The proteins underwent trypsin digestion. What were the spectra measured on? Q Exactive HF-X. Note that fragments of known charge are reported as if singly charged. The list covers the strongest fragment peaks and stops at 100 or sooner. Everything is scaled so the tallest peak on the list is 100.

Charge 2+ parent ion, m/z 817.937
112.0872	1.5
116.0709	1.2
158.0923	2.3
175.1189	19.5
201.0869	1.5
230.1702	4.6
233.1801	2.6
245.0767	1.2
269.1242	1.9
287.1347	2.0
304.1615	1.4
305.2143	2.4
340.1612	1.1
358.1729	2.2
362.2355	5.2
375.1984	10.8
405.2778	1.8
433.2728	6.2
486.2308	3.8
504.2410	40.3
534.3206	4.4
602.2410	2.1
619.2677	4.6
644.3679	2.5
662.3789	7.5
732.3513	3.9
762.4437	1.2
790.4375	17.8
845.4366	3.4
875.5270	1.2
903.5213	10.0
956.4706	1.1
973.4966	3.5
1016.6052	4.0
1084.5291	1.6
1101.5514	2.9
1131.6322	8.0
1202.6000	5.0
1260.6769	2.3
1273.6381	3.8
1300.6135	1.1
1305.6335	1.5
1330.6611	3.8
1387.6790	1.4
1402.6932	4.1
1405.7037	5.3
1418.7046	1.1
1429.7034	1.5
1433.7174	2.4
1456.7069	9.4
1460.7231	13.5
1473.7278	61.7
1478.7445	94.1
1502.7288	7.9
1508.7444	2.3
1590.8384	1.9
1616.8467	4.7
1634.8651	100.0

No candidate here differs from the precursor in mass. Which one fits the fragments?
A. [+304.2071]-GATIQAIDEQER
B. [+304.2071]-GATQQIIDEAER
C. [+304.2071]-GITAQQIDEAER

Selected: B, [+304.2071]-GATQQIIDEAER. Matched b and y ions stand at 8 for A, 20 for B and 12 for C.

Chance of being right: 99%
Peaks accounted for:
y1	175.12
y2	304.16
y3	375.20
y4	504.24
y5	619.27
y6	732.35
y7	845.44
y8	973.50
y9	1101.55
y10	1202.60
y11	1273.64
b1	362.24
b2	433.27
b3	534.32
b4	662.38
b5	790.44
b6	903.52
b7	1016.61
b8	1131.63
b9	1260.68
y1-17	158.09
y2-17	287.13
y3-17	358.17
y4-18	486.23
y5-17	602.24
y8-17	956.47
y9-17	1084.53
b4-18	644.37
a2	405.28
a5	762.44
a6	875.53
p	1634.87
Imm-R-17	112.09
cleaved tag	305.21